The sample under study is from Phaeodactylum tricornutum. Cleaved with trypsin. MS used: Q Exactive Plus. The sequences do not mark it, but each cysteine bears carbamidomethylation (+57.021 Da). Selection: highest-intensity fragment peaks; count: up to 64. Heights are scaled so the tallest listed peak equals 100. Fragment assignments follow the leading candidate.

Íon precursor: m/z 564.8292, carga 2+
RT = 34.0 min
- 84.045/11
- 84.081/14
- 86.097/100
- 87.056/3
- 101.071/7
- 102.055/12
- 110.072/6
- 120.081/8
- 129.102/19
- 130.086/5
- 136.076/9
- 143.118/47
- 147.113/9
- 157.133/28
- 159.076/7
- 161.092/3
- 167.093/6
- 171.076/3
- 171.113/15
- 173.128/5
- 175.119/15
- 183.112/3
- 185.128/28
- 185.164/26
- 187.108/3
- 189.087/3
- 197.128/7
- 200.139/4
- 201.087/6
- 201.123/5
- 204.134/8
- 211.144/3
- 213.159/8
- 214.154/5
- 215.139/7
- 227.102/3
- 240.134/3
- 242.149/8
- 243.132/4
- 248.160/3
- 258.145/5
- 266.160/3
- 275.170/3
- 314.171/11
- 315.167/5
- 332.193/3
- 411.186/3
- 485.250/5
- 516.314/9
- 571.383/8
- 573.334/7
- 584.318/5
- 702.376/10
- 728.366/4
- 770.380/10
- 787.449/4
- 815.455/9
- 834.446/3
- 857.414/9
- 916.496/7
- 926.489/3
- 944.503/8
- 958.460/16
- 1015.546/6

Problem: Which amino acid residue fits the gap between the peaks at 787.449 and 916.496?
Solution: Delta = 129.047; match: glutamate (E) (residue mass 129.043).

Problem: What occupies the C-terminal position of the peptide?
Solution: Lysine [K].

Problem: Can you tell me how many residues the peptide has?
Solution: It contains 10 residues.

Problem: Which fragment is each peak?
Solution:
147.113  y1 +K
248.160  y2 +T
571.383  y5 +PLL
787.449  y7 +SE
916.496  y8 +E
213.159  b2 +IV
129.102  y1-H2O
130.086  y1-NH3
185.164  a2
84.045  immonium E-H2O
84.081  immonium K-NH3
86.097  immonium L/I
102.055  immonium E

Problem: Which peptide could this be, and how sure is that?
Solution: IVESEPLLTK 0.98